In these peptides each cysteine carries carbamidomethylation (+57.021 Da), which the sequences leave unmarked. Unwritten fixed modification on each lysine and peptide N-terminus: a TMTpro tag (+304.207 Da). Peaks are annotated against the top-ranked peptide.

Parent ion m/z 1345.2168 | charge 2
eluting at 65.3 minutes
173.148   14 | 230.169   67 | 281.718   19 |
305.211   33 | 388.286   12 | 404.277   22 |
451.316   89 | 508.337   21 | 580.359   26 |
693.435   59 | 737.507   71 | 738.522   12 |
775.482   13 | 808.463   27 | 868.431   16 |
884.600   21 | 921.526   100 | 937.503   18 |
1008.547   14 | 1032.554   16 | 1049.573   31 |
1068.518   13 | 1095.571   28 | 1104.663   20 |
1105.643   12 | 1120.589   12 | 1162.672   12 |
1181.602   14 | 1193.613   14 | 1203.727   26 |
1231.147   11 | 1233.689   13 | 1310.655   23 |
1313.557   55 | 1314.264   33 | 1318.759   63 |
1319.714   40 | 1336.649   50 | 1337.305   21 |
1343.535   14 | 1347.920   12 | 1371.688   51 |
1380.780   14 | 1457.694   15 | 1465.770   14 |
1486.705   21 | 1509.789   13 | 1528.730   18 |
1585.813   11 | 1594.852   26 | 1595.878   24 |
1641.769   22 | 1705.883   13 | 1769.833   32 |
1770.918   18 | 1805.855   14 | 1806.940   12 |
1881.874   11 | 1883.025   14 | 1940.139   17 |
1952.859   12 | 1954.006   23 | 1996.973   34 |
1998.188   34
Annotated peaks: 451.32 [y1] | 580.36 [y2] | 693.44 [y3] | 808.46 [y4] | 937.50 [y5] | 1008.55 [y6] | 1095.57 [y7] | 1371.69 [y9] | 1486.71 [y10] | 1805.86 [y13] | 737.51 [b1] | 1104.66 [b4] | 1203.73 [b5] | 1318.76 [b6] | 1594.85 [b8] | 1996.97 [b12] | 305.21 [tag ion]
Sequences that fit:
- KFGYVDFESAEDLEK: near certain
Modified residues: only the fixed ones
Elemental formula: C105[13C]21H192N20[15N]6O37
Error: -10.3 ppm
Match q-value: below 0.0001
Neutral mass: 2688.419 Da
Probable co-eluting peptide: VTTM(+15.99)DAELEFAIQPNTTGK [z=2] - 508.34 [y2] | 868.43 [b5] | 921.53 [y6] | 1068.52 [b7] | 1162.67 [y8] | 1457.69 [b10] | 1528.73 [b11]

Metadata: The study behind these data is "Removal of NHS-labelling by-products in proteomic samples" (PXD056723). Species in the dataset: Homo sapiens and Bos taurus. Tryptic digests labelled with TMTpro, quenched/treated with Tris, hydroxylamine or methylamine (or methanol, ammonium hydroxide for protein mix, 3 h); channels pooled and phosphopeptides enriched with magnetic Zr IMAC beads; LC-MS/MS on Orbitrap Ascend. Experimental condition: strain: Expi293; material: cell line tryptic peptides; treatment: Tris quench. The peptides come from proteins digested with trypsin. Recorded with HCD fragmentation (instrument: Orbitrap Ascend).